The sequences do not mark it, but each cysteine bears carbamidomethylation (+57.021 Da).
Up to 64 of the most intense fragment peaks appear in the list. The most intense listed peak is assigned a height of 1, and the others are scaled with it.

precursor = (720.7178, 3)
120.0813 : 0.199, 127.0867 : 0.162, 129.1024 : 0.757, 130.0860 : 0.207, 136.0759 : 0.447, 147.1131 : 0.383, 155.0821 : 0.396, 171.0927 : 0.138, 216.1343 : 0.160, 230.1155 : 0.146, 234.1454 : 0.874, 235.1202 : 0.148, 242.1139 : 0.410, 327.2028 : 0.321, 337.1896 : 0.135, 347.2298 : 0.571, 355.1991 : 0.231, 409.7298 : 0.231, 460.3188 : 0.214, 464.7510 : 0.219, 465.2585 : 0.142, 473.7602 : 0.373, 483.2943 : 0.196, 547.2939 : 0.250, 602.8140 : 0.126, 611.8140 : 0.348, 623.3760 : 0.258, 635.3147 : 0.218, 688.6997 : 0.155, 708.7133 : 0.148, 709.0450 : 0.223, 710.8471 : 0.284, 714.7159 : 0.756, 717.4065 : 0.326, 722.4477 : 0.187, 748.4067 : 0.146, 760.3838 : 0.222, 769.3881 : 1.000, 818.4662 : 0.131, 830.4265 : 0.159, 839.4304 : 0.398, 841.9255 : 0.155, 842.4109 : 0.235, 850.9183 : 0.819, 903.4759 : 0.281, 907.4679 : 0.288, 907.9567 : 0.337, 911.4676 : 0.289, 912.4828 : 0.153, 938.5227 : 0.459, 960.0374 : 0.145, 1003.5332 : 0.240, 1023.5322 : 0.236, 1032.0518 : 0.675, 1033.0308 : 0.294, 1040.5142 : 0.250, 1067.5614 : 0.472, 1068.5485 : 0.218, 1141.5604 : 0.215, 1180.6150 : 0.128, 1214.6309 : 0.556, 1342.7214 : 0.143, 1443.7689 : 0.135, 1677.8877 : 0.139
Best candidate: PGSIKPHTQFESEVYILSK
How sure: 99%
Runners-up: none in contention
Mods: none; Elemental formula: C99H154N24O30; Stretches of unproven order: P6-H7, S12-E13
Matched peaks: y1 = 147.1131 | y2 = 234.1454 | y3 = 347.2298 | y4 = 460.3188 | y5 = 623.3760 | y6 = 722.4477 | y8 = 938.5227 | y9 = 1067.5614 | y10 = 1214.6309 | y14^2+ = 839.4304 | y15^2+ = 903.4759 | y17^2+ = 1003.5332 | y18^2+ = 1032.0518 | b2 = 155.0821 | b3 = 242.1139 | b4 = 355.1991 | b5 = 483.2943 | b7 = 717.4065 | b8^2+ = 409.7298 | b9^2+ = 473.7602 | b10^2+ = 547.2939 | b11^2+ = 611.8140 | b14^2+ = 769.3881 | b15^2+ = 850.9183 | b16^2+ = 907.4679 | y1-H2O = 129.1024 | y1-NH3 = 130.0860 | y2-H2O = 216.1343 | y14-H2O^2+ = 830.4265 | y18-NH3^2+ = 1023.5322 | b4-H2O = 337.1896 | b9-H2O^2+ = 464.7510 | b11-H2O^2+ = 602.8140 | b13-H2O^2+ = 710.8471 | b14-H2O^2+ = 760.3838 | b15-NH3^2+ = 842.4109 | a2 = 127.0867 | a4 = 327.2028 | precursor-H2O^3+ = 714.7159 | int TQ = 230.1155 | int PH = 235.1202 | F immonium = 120.0813 | Y immonium = 136.0759

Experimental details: The enzyme used for digestion was trypsin. Spectra were recorded on LTQ Orbitrap Elite using HCD fragmentation.